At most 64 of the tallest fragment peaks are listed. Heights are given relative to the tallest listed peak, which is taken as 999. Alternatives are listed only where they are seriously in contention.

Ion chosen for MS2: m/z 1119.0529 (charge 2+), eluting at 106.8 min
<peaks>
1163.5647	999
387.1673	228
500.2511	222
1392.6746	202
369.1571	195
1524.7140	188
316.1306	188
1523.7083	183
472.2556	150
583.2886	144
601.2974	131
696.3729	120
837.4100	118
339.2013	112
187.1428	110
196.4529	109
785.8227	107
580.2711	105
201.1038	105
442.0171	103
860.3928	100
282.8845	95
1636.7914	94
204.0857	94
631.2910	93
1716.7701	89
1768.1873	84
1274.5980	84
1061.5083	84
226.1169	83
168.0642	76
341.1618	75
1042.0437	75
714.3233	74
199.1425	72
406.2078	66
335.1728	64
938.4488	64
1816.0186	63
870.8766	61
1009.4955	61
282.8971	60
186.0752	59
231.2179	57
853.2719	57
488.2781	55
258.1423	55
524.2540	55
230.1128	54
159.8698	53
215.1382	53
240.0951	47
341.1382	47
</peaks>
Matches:
1. TIPMSAIMTQPGATGVTSSAGMK (99%)
PTMs: none
Chemical formula: C93H161N25O32S3
Monoisotopic mass: 2236.0902 Da
Intensity explained: 61%
Bond coverage: 11 of 22
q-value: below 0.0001
Annotated peaks: 187.1428 (a_2+) | 215.1382 (b_2+) | 226.1169 (int(QP)) | 230.1128 (int(TQ)) | 258.1423 (int(TGV)) | 316.1306 (int(PMS)) | 335.1728 (y_3+) | 387.1673 (int(PMSA)) | 406.2078 (y_4+) | 500.2511 (int(PMSAI)) | 580.2711 (y_6+) | 583.2886 (b_6-H2O+) | 601.2974 (b_6+) | 631.2910 (int(PMSAIM)) | 696.3729 (b_7-H2O+) | 837.4100 (y_9+) | 938.4488 (y_10+) | 1009.4955 (y_11+) | 1163.5647 (y_13+) | 1274.5980 (y_14-NH3+) | 1392.6746 (y_15+) | 1523.7083 (y_16+) | 1524.7140 (y_16+ isotope) | 1636.7914 (y_17+)

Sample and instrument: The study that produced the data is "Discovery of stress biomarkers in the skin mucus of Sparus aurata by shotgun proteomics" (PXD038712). Taxon: Sparus aurata. The sample: material: skin mucus; treatment: hypoxia. Cleavage enzyme: trypsin. The experiment used Q Exactive as its mass spectrometer.